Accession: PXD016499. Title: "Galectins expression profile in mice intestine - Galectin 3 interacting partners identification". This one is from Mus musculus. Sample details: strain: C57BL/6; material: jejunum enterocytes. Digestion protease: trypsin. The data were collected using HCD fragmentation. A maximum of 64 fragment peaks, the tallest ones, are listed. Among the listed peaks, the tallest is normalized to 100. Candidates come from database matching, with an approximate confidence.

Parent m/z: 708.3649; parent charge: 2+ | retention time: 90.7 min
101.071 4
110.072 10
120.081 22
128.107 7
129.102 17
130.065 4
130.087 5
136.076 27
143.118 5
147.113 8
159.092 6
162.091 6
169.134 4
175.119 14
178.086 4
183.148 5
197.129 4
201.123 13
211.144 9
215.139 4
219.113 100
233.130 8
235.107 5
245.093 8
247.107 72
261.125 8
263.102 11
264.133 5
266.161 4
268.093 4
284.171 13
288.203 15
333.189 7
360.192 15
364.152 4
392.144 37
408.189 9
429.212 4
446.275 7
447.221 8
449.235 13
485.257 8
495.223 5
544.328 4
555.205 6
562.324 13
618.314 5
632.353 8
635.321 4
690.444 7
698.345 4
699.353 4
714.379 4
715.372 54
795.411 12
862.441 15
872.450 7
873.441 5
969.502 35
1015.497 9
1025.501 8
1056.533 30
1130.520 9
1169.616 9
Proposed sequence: [+26.0157]-GYISPYFINTSK 80%
Ion assignments:
101.071 4 ?
110.072 10 ?
120.081 22 imm(F)
128.107 7 ?
129.102 17 y1-H2O
130.065 4 ?
130.087 5 y1-NH3
136.076 27 imm(Y)
143.118 5 ?
147.113 8 y1
159.092 6 ?
162.091 6 ?
169.134 4 ?
175.119 14 ?
178.086 4 ?
183.148 5 ?
197.129 4 ?
201.123 13 int(IS)
211.144 9 ?
215.139 4 ?
219.113 100 a2
233.130 8 int(PY-CO)
235.107 5 ?
245.093 8 ?
247.107 72 b2
261.125 8 int(PY)
263.102 11 ?
264.133 5 ?
266.161 4 ?
268.093 4 ?
284.171 13 ?
288.203 15 ?
333.189 7 ?
360.192 15 b3
364.152 4 ?
392.144 37 ?
408.189 9 int(PYF)
429.212 4 b4-H2O
446.275 7 ?
447.221 8 b4
449.235 13 y4
485.257 8 y8^2
495.223 5 int(SPYF)
544.328 4 ?
555.205 6 ?
562.324 13 y5
618.314 5 ?
632.353 8 ?
635.321 4 int(PYFIN)
690.444 7 ?
698.345 4 ?
699.353 4 precursor-H2O^2
714.379 4 ?
715.372 54 ?
795.411 12 ?
862.441 15 ?
872.450 7 y7
873.441 5 ?
969.502 35 y8
1015.497 9 ?
1025.501 8 ?
1056.533 30 y9
1130.520 9 ?
1169.616 9 y10